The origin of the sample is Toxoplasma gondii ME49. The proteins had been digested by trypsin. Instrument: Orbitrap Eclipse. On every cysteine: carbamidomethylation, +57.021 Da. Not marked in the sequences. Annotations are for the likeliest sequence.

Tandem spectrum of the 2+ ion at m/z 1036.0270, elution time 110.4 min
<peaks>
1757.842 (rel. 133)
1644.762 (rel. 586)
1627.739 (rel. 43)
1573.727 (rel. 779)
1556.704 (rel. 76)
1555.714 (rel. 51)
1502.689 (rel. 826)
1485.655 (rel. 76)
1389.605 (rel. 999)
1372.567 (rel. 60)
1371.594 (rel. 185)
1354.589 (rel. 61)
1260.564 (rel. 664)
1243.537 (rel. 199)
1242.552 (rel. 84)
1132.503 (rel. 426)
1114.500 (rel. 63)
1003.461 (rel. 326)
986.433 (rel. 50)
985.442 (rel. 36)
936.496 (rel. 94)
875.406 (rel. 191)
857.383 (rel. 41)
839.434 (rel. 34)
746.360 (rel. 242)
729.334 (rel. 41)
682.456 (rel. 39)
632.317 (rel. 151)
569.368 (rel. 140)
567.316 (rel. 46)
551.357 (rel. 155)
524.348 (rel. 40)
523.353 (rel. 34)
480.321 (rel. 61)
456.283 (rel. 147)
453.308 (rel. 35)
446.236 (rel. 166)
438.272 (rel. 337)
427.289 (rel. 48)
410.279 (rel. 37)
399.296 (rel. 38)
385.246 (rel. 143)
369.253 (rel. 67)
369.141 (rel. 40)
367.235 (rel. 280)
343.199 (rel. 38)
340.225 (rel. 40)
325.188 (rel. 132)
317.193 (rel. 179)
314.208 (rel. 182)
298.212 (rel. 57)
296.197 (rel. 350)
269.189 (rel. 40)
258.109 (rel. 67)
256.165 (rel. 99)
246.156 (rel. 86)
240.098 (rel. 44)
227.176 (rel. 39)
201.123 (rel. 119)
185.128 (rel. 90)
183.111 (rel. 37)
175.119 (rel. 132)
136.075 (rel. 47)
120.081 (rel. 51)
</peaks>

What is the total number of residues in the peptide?
18 amino acid residues.

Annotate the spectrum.
y11 = 1389.605, y12 = 1502.689, y13 = 1573.727, y10 = 1260.564, y14 = 1644.762, y9 = 1132.503, b3-18 = 296.197, y8 = 1003.461, y6 = 746.360, y10-17 = 1243.537, y7 = 875.406, y11-18 = 1371.594, b3 = 314.208, y3 = 317.193, y4 = 446.236, b6-18 = 551.357, y5 = 632.317, SILA internal = 385.246, b6 = 569.368, y15 = 1757.842, y1 = 175.119, b2 = 201.123, LAA internal = 256.165, LA internal = 185.128, y2 = 246.156, y10-18 = 1242.552, y12-17 = 1485.655, y13-17 = 1556.704, EQ internal = 258.109, ILAA internal = 369.253, y9-18 = 1114.500, b5-18 = 480.321, y11-17 = 1372.567, ILA internal = 298.212, y13-18 = 1555.714, y8-17 = 986.433, b4 = 427.289, EQ-18 internal = 240.098, y14-17 = 1627.739, y6-17 = 729.334, b7 = 682.456, IL internal = 227.176, a4 = 399.296, b2-18 = 183.111, y8-18 = 985.442

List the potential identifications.
LSILAALEQEQENWEAAR
Probability correct: 0.99

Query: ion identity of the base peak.
Assignment for m/z 1389.605: y11, i.e. the last 11 residues (EQEQENWEAAR), charge 1+.

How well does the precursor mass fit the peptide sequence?
The calculated m/z comes out at 1036.0264, for an error of +0.6 ppm.

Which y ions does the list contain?
y1, y2, y3, y4, y5, y6, y7, y8, y9, y10, y11, y12, y13, y14 and y15.

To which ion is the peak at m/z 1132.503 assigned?
m/z 1132.503 is y9: the last 9 residues (EQENWEAAR), charge 1+.